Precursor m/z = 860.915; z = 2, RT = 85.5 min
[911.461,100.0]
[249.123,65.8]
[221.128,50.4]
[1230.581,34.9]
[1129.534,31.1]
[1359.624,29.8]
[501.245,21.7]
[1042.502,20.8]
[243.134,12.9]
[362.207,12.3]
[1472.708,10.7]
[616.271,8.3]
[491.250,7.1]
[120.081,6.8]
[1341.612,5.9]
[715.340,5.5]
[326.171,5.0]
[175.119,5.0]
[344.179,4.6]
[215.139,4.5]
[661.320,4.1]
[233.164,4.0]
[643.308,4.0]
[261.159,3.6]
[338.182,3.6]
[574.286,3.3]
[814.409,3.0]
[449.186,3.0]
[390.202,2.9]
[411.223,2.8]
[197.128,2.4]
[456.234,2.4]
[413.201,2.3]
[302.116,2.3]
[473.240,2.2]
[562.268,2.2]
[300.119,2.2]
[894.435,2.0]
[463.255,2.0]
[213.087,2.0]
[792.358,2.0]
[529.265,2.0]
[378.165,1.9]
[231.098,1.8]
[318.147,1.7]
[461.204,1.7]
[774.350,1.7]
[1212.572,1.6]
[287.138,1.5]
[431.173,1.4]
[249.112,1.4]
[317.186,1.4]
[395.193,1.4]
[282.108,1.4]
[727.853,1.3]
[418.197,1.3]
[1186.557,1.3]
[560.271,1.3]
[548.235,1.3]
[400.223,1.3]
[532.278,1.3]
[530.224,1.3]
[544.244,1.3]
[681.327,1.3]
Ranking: {"TFIETSMPVVDYYR": "firm, 99%"}
Modifications: none | Chemical formula: C79H117N17O24S | Explained intensity: 92% | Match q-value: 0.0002 | Order taken from the database: T1-F2
Annotation: {"immonium F": 120.081, "y1": 175.119, "int. PV": 197.128, "int. ET-H2O": 213.087, "int. IE-CO": 215.139, "a2": 221.128, "int. ET": 231.098, "int. FI-CO": 233.164, "int. IE": 243.134, "b2": 249.123, "int. FI": 261.159, "int. IET-H2O": 326.171, "y2": 338.182, "int. IET": 344.179, "b3": 362.207, "int. VDY": 378.165, "int. FIE": 390.202, "int. PVVD": 411.223, "y7++": 456.234, "a4": 463.255, "b4-H2O": 473.240, "b4": 491.250, "y3": 501.245, "b5-H2O": 574.286, "y4": 616.271, "b6-H2O": 661.320, "y5": 715.340, "y12-H2O++": 727.853, "b7-H2O": 792.358, "y6": 814.409, "y7-NH3": 894.435, "y7": 911.461, "y8": 1042.502, "y9": 1129.534, "y10-H2O": 1212.572, "y10": 1230.581, "y11-H2O": 1341.612, "y11": 1359.624, "y12": 1472.708}

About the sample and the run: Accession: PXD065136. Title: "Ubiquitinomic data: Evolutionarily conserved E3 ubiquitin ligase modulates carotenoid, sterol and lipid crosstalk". The sample material stems from Phaffia rhodozyma. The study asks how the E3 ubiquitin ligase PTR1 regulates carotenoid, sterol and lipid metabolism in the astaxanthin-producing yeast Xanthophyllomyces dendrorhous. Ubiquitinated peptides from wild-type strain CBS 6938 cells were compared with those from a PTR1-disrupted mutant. Proteolysis was carried out with trypsin. The instrument was Q Exactive HF-X, and the fragmentation method was HCD.